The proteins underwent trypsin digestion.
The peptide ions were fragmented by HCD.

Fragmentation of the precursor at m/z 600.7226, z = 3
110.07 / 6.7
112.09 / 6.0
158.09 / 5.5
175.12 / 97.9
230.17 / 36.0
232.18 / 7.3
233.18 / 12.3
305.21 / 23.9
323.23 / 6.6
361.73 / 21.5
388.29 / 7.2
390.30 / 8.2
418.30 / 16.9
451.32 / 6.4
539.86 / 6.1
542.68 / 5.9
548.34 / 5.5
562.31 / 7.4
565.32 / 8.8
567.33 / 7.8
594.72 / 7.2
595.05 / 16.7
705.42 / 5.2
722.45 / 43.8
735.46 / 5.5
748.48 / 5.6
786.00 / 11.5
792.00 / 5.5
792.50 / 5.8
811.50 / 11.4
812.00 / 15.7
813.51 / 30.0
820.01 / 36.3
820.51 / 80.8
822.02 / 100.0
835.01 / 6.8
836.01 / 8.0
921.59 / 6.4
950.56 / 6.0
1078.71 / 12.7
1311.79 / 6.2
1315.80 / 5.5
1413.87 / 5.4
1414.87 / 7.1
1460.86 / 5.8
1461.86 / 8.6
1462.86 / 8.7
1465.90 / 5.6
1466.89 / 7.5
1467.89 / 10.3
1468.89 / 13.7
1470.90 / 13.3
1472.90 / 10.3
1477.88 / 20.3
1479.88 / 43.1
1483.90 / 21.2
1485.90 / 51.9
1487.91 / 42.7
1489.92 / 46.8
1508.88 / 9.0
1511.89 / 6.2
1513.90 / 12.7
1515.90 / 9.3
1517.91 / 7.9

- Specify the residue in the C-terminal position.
  Arginine, R.

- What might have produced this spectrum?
  (tmtpro)-LK(tmtpro)LDK(tmtpro)DR
Probability: 90%

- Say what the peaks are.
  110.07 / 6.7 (?)
112.09 / 6.0 (Imm-R-NH3)
158.09 / 5.5 (y1-NH3)
175.12 / 97.9 (y1)
230.17 / 36.0 (?)
232.18 / 7.3 (?)
233.18 / 12.3 (?)
305.21 / 23.9 (whole tag)
323.23 / 6.6 (?)
361.73 / 21.5 (y3++)
388.29 / 7.2 (?)
390.30 / 8.2 (a1)
418.30 / 16.9 (b1)
451.32 / 6.4 (?)
539.86 / 6.1 (b4++)
542.68 / 5.9 (?)
548.34 / 5.5 (?)
562.31 / 7.4 (?)
565.32 / 8.8 (?)
567.33 / 7.8 (?)
594.72 / 7.2 (precursor-H2O+++)
595.05 / 16.7 (precursor-NH3+++)
705.42 / 5.2 (y3-NH3)
722.45 / 43.8 (y3)
735.46 / 5.5 (?)
748.48 / 5.6 (?)
786.00 / 11.5 (?)
792.00 / 5.5 (?)
792.50 / 5.8 (?)
811.50 / 11.4 (?)
812.00 / 15.7 (?)
813.51 / 30.0 (?)
820.01 / 36.3 (?)
820.51 / 80.8 (?)
822.02 / 100.0 (?)
835.01 / 6.8 (?)
836.01 / 8.0 (?)
921.59 / 6.4 (?)
950.56 / 6.0 (y5)
1078.71 / 12.7 (b4)
1311.79 / 6.2 (?)
1315.80 / 5.5 (?)
1413.87 / 5.4 (?)
1414.87 / 7.1 (?)
1460.86 / 5.8 (?)
1461.86 / 8.6 (?)
1462.86 / 8.7 (?)
1465.90 / 5.6 (?)
1466.89 / 7.5 (?)
1467.89 / 10.3 (?)
1468.89 / 13.7 (?)
1470.90 / 13.3 (?)
1472.90 / 10.3 (?)
1477.88 / 20.3 (?)
1479.88 / 43.1 (?)
1483.90 / 21.2 (?)
1485.90 / 51.9 (?)
1487.91 / 42.7 (?)
1489.92 / 46.8 (?)
1508.88 / 9.0 (?)
1511.89 / 6.2 (?)
1513.90 / 12.7 (?)
1515.90 / 9.3 (?)
1517.91 / 7.9 (?)

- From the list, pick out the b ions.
  b1 and b4.

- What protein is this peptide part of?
  Ribosomal protein uL24-like (RPL26L1, Q9UNX3, Homo sapiens), residues 109 to 115 (other genes whose proteins hold it: 1).